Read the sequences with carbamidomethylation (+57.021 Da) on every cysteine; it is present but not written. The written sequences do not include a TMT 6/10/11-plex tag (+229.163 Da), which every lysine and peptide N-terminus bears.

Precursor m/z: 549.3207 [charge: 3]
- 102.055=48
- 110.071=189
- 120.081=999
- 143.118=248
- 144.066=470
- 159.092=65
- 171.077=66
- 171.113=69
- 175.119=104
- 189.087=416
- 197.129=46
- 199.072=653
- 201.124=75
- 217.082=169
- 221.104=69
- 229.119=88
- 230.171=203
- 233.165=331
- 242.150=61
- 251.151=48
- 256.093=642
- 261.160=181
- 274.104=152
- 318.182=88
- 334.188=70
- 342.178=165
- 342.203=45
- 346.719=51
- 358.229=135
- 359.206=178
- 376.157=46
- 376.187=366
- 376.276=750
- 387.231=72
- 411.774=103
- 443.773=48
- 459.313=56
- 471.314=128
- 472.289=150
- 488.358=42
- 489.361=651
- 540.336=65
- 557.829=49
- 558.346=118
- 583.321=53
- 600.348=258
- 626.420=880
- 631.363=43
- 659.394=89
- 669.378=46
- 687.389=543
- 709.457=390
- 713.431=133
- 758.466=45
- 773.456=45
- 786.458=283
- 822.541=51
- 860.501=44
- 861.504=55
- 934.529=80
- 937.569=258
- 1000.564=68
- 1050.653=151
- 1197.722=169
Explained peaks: {"y1 +R": 175.12, "y3 +PS": 359.21, "y4 +L": 472.29, "y5 +Q": 600.35, "y6 +I": 713.43, "y7 +F": 860.50, "b1 +Q": 358.23, "b2 +L": 471.31, "b3 +S": 558.35, "b4 +E": 687.39, "b5 +V": 786.46, "y3-NH3": 342.18, "y5-NH3": 583.32, "b3-H2O": 540.34, "b4-H2O": 669.38, "a4": 659.39, "a5": 758.47, "internal-EVF": 376.19, "Imm-E": 102.06, "Imm-F": 120.08, "intact tag": 230.17}
Top hit: QLSEVFIQLPSR (99%)
Mods: only the fixed ones
Chemical formula: C72[13C]4H125N18[15N]O21
Cleavages seen: 10 of 11
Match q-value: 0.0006
Measured neutral mass: 1644.940 Da

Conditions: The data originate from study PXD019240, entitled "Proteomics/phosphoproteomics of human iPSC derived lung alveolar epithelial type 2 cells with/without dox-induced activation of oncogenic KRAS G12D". Biological source: Homo sapiens. Sample details: strain: iPSC line with NKX2-1 GFP and SFTPC tdTomato reporters; material: iPSC-derived alveolar epithelial type 2 cells; genotype: doxycycline-inducible KRAS G12D in AAVS1; extract: whole proteome; tmt mix: doxycycline vs vehicle. Proteins were proteolysed with trypsin. The mass spectrometer was Q Exactive HF-X. Where isotope peaks gave a fragment's charge, it was converted to its singly charged m/z.